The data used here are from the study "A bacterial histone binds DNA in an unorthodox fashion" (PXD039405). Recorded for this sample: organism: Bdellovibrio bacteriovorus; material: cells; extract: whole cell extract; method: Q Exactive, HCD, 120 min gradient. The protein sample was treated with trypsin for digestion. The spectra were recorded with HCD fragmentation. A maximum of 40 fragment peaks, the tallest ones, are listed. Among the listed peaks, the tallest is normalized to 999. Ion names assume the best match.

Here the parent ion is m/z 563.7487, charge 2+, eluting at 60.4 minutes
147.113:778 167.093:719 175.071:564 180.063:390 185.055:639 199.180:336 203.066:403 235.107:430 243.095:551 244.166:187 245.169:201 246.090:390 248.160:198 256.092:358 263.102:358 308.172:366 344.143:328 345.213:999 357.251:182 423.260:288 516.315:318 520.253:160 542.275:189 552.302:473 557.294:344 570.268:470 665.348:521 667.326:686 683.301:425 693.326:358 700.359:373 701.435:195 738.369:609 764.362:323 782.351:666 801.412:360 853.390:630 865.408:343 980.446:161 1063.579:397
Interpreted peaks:
* 147.113 = y1
* 175.071 = a2
* 185.055 = b2-H2O
* 203.066 = b2
* 256.092 = b3-H2O
* 423.260 = y3
* 552.302 = y4
* 667.326 = y5
* 738.369 = y6
* 853.390 = y7
Suggested sequence: DSADAN(deam)EYLK
Assignment confidence: 99%
Mods: deamidation on N6
Molecular formula: C47H71N11O21
Calculated mass: 1125.4826 Da
Explained intensity: 33%
Bond coverage: 7 of 9
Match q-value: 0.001
Protein: Tail-specific protease (prc, Q6MP94)
Neutral mass: 1125.483 Da
Stretches of unproven order: D1-S2, Y8-L9